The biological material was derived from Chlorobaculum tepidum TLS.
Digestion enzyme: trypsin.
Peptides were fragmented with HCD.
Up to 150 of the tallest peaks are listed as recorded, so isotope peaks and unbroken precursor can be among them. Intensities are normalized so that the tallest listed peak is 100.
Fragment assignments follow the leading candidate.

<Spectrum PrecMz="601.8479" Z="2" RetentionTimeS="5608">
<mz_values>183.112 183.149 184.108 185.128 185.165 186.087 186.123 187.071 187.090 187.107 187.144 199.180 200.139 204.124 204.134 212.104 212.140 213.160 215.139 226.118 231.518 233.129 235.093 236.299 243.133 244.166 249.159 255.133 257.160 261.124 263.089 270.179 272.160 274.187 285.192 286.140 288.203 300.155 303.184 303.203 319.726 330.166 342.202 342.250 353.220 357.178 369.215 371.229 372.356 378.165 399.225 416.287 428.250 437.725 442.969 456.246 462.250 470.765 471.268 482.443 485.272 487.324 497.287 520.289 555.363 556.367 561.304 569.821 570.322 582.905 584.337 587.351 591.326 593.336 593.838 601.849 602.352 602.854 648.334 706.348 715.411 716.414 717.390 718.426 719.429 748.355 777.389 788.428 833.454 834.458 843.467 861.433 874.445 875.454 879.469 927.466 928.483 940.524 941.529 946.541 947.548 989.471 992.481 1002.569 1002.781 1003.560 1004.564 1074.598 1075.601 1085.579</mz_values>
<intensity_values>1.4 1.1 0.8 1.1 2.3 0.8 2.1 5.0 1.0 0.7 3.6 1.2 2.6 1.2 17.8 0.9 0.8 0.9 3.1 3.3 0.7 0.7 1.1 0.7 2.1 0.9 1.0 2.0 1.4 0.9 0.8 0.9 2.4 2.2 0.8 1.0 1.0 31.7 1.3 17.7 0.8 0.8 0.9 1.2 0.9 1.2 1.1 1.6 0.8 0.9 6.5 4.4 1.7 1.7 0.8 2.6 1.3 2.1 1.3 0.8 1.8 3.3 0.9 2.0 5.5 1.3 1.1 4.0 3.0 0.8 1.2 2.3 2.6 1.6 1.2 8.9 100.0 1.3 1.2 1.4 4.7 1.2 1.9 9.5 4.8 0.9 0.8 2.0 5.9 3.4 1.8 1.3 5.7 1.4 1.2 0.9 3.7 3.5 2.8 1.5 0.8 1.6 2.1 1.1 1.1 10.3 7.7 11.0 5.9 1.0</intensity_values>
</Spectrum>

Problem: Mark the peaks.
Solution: 274.19 is y2+ +VR, 555.36 is y5+ +PIA, 718.43 is y6+ +Y, 833.45 is y7+ +D, 946.54 is y8+ +L, 1003.56 is y9+ +G, 1074.60 is y10+ +A, 200.14 is b2+ +KA, 257.16 is b3+ +G, 485.27 is b5+ +LD, 648.33 is b6+ +Y, 183.11 is b2-NH3+, 353.22 is b4-NH3+, 456.25 is b9-H2O++, 593.34 is prec-NH3++, 601.85 is prec++, 286.14 is internal GLD, 357.18 is internal AGLD, 556.37 is y5+ M+1, 593.84 is prec-NH3++ M+1, 719.43 is y6+ M+1, 834.46 is y7+ M+1, 947.55 is y8+ M+1, 1004.56 is y9+ M+1, 1075.60 is y10+ M+1

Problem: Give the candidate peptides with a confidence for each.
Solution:
1. KAGLDYPIAVR (very high, 99%)

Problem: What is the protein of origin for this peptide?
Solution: 4-hydroxy-3-methylbut-2-en-1-yl diphosphate synthase (flavodoxin) (ispG, Q8KG23), residues 578 to 588.